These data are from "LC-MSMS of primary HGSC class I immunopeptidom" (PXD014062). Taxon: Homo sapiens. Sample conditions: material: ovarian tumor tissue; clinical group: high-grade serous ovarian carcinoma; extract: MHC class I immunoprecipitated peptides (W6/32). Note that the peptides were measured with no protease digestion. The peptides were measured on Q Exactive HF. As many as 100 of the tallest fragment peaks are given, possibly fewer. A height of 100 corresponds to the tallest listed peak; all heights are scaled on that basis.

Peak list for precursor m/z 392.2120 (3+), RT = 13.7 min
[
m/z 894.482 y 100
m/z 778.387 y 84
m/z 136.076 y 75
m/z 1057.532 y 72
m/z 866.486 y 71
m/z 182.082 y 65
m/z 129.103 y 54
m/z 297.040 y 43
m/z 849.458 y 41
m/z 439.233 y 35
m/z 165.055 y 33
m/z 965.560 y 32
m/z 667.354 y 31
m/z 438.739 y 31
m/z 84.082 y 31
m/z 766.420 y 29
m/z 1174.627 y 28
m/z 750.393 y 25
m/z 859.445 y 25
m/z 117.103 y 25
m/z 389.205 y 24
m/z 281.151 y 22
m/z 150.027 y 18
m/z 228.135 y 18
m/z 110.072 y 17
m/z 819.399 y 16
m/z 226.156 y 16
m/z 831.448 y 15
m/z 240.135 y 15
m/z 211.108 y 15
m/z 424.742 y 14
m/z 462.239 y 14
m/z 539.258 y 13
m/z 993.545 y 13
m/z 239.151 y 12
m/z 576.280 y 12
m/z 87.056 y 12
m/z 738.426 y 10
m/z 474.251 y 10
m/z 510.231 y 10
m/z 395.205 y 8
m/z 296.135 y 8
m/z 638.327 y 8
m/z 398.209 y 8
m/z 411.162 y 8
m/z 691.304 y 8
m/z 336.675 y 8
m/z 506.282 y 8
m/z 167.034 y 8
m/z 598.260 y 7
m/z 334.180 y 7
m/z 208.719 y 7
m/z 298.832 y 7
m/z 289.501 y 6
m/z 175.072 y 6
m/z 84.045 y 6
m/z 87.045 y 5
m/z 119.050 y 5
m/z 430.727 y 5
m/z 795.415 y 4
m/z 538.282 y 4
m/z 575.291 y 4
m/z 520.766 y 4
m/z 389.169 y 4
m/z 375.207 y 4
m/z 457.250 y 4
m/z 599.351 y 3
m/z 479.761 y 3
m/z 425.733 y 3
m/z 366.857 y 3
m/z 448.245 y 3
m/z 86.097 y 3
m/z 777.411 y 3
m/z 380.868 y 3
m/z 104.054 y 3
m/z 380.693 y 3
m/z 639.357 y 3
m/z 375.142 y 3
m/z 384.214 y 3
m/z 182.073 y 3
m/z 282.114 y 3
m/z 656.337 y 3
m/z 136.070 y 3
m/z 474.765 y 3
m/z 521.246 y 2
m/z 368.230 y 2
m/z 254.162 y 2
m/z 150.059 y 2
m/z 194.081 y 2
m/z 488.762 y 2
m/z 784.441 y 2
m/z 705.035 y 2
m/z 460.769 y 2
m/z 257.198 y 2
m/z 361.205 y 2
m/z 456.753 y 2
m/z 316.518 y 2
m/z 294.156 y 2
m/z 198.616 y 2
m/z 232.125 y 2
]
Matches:
#1 VQKKDTGHVY (99%)
Formula: C52H83N15O16
Calculated monoisotopic mass: 1173.6142 Da
Mass error: -0.0 ppm
Matched intensity: 44%
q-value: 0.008
From protein: Serine/threonine-protein kinase 38 (STK38, Q15208)
Protein positions: 106-115
Identified fragments: y1 at 182.08, y2 at 281.15, y5 at 576.28, y6 at 691.30, y7 at 819.40, y8 2+ at 474.25, y9 2+ at 538.28, b2 at 228.14, b5 at 599.35, b8 at 894.48, b9 at 993.55, b2-NH3 at 211.11, b8-H2O 2+ at 438.74, b8-NH3 2+ at 439.23, b9-NH3 2+ at 488.76, a8 at 866.49, a9 at 965.56, p at 1174.63, int GHV at 294.16, int TGH at 296.14, int TGHV at 395.21, int DTGH at 411.16, imm. Q-NH3 at 84.05, imm. K-NH3 at 84.08, imm. H at 110.07, imm. Y at 136.08